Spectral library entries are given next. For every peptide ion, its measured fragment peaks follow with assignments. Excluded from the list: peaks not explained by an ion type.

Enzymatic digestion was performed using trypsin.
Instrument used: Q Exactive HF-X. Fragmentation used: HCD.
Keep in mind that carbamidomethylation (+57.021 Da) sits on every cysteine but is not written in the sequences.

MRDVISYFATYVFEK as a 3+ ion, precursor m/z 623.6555
(120.083 100) <imm. F>
(129.104 6) <y1-H2O>
(130.088 4) <y1-NH3>
(136.077 74) <imm. Y>
(145.099 3) <int. AT-CO>
(147.115 11) <y1>
(173.094 3) <int. AT>
(185.167 4) <int. VI-CO>
(191.120 5) <int. FA-CO>
(201.125 3) <int. IS>
(213.162 3) <int. VI>
(219.116 5) <int. FA>
(219.152 13) <int. VF-CO>
(223.111 7) <int. SY-CO>
(237.126 5) <int. TY-CO>
(247.147 7) <int. VF>
(251.106 4) <int. SY>
(258.148 6) <y2-H2O>
(263.143 3) <int. YV>
(265.123 5) <int. TY>
(276.159 8) <y2>
(277.121 4) <int. FE>
(318.147 5) <int. ATY-H2O>
(336.158 3) <int. ATY>
(351.688 3) <b6++>
(364.191 4) <int. ISY>
(403.180 4) <b3>
(410.214 4) <int. YVF>
(420.222 4) <y7-H2O++>
(423.229 23) <y3>
(433.221 3) <b7++>
(435.227 3) <int. ATYV>
(493.759 3) <y8-H2O++>
(502.250 11) <b4>
(522.300 14) <y4>
(587.338 3) <a5>
(615.338 13) <b5>
(674.371 3) <a6>
(684.358 22) <y11++>
(685.363 28) <y5>
(702.370 28) <b6>
(786.413 30) <y6>
(837.440 16) <a7>
(839.444 9) <y7-H2O>
(847.418 4) <b7-H2O>
(857.450 32) <y7>
(865.434 47) <b7>
(986.510 7) <y8-H2O>
(1004.520 14) <y8>
(1012.501 9) <b8>
(1083.546 3) <b9>
Confidence: very strong

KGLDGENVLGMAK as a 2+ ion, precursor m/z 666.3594
(101.109 10) <a1>
(104.054 5) <imm. M>
(129.104 100) <y1-H2O>
(130.088 12) <y1-NH3>
(147.115 30) <y1>
(200.142 14) <y2-H2O>
(201.126 12) <y2-NH3>
(218.153 12) <y2>
(406.216 9) <y4>
(519.303 5) <y5>
(918.486 6) <y9>
(983.526 8) <b10>
(1203.618 10) <y12>
Confidence: very strong